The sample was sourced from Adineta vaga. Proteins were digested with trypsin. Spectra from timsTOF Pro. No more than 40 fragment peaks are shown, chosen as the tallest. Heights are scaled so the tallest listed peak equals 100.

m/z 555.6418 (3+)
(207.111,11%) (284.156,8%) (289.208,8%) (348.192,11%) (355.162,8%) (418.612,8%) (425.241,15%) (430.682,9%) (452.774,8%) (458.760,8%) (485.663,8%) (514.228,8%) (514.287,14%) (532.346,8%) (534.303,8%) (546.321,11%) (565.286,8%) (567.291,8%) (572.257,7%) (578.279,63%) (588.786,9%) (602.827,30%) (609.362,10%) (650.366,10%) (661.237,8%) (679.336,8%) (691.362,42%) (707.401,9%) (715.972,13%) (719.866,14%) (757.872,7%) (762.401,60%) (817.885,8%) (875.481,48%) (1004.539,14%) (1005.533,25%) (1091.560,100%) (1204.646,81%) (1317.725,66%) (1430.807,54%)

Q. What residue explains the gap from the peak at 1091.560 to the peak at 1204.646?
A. Spacing 113.086 -> leucine or isoleucine (L/I), residue mass 113.084.

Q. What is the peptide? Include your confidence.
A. SFILLSEIALHEHR, confident

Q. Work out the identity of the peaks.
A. a2 at 207.111; b3 at 348.192; y4 at 578.279; y10++ at 602.827; y11-H2O++ at 650.366; y5 at 691.362; y12-NH3++ at 707.401; y6 at 762.401; y7 at 875.481; y8 at 1004.539; y9 at 1091.560; y10 at 1204.646; y11 at 1317.725; y12 at 1430.807

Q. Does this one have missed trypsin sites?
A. The peptide contains none.

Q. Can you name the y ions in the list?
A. y4, y5, y6, y7, y8, y9, y10, y11 and y12.

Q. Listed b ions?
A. b3.